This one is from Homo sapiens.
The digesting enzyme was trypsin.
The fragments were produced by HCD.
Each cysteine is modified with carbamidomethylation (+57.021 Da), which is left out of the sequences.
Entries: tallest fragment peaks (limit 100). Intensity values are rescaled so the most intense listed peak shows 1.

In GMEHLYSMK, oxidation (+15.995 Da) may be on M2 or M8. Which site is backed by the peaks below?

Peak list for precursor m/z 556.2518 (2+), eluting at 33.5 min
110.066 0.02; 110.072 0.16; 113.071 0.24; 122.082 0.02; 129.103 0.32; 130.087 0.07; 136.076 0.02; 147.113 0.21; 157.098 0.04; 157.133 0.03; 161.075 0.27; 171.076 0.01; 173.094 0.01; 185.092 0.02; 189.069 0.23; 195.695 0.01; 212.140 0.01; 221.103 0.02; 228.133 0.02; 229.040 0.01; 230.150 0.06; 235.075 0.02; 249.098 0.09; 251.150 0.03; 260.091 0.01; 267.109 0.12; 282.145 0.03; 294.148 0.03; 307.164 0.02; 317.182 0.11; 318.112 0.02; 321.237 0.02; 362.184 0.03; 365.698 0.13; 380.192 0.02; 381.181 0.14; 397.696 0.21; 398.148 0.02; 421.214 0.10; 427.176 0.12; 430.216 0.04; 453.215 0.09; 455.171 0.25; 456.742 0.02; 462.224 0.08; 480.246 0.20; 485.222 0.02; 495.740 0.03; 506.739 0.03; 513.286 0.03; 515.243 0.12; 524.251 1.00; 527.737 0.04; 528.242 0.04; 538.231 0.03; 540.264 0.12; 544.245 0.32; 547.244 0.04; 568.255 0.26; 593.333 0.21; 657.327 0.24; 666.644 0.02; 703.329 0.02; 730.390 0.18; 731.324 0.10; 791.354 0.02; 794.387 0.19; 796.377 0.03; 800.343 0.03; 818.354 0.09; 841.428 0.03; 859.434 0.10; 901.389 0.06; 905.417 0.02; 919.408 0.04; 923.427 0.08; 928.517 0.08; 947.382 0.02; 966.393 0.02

M8 fits b4+ at 455.171, y4+ at 544.245 and b5+ at 568.255; the alternative, M2, fails to. The peptide is GMEHLYSM[+15.9949]K; the site is M8.

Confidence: confident, 99%
What each peak is: 110.072 = Imm-H | 129.103 = y1-H2O+ | 130.087 = y1-NH3+ | 136.076 = Imm-Y | 147.113 = y1+ | 161.075 = a2+ | 189.069 = b2+ | 230.150 = y2-CH4SO+ | 235.075 = int(SM[+15.9949]) | 249.098 = int(EH-H2O) | 251.150 = int(HL) | 267.109 = int(EH) | 294.148 = y2+ | 317.182 = y3-CH4SO+ | 318.112 = b3+ | 362.184 = int(EHL-H2O) | 365.698 = y6-CH4SO++ | 380.192 = int(EHL) | 381.181 = y3+ | 397.696 = y6++ | 398.148 = int(MEH) | 427.176 = a4+ | 453.215 = y7-H2O++ | 455.171 = b4+ | 462.224 = y7++ | 480.246 = y4-CH4SO+ | 495.740 = y8-CH4SO++ | 524.251 = precursor-CH4SO++ | 527.737 = y8++ | 528.242 = y8++ M+1 | 540.264 = a5+ | 544.245 = y4+ | 547.244 = precursor-H2O++ | 568.255 = b5+ | 593.333 = y5-CH4SO+ | 657.327 = y5+ | 703.329 = a6+ | 730.390 = y6-CH4SO+ | 731.324 = b6+ | 794.387 = y6+ | 800.343 = b7-H2O+ | 818.354 = b7+ | 859.434 = y7-CH4SO+ | 901.389 = b8-CH4SO+ | 905.417 = y7-H2O+ | 923.427 = y7+ | 947.382 = b8-H2O+